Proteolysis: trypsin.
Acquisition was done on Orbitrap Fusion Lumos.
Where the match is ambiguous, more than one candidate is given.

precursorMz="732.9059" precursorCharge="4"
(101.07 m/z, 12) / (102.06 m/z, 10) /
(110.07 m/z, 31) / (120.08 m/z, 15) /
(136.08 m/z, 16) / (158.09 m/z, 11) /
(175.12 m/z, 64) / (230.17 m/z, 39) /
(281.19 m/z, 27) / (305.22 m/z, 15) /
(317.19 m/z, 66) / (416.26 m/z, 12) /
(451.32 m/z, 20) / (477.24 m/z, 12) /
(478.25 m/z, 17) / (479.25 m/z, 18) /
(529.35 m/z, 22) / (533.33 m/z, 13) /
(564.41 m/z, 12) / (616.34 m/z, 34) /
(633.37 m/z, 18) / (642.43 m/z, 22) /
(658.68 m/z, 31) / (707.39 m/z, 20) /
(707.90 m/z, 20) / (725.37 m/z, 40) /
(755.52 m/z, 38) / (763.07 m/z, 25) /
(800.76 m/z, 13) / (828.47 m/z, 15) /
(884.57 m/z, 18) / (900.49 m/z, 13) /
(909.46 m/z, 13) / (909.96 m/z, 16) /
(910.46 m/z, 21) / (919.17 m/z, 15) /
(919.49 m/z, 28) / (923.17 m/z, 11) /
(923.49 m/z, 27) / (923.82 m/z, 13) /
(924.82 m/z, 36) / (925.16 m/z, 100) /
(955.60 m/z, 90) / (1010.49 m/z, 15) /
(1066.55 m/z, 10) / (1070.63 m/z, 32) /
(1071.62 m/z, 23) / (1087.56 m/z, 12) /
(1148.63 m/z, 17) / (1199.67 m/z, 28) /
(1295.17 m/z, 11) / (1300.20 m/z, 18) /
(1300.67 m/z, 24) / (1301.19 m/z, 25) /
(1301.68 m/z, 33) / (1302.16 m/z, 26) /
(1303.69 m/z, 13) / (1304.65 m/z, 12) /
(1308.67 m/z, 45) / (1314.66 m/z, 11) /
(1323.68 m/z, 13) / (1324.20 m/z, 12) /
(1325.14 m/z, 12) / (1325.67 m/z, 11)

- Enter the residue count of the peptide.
  It contains 20 residues.

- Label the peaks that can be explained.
  - y1 +R, 175.12
- y3 +QI, 416.26
- y4 +L, 529.35
- y5 +L, 642.43
- y6 +L, 755.52
- y7 +E, 884.57
- y8 +A, 955.60
- y9 +D, 1070.63
- y10 +E, 1199.67
- y17^2, 1148.63
- b3 +(tmtpro)-GRD, 633.37
- b3^2, 317.19
- b12^3, 658.68
- b14^2 +AE, 1087.56
- b14^3, 725.37
- b15^3 +L, 763.07
- b16^3 +L, 800.76
- y1-NH3, 158.09
- b3-NH3, 616.34
- b6-H2O, 900.49
- Imm-Q, 101.07
- Imm-E, 102.06
- Imm-Y, 136.08
- intact tag, 305.22

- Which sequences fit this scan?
  - (tmtpro)-GRDPTSESYK(tmtpro)EDAELLLQIR (99%)

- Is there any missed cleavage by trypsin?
  Yes, 2; the enzyme did not cut after R2 and K10.

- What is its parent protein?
  SUMO-activating enzyme subunit 1 (Sae1, Q9R1T2), residues 258 to 277.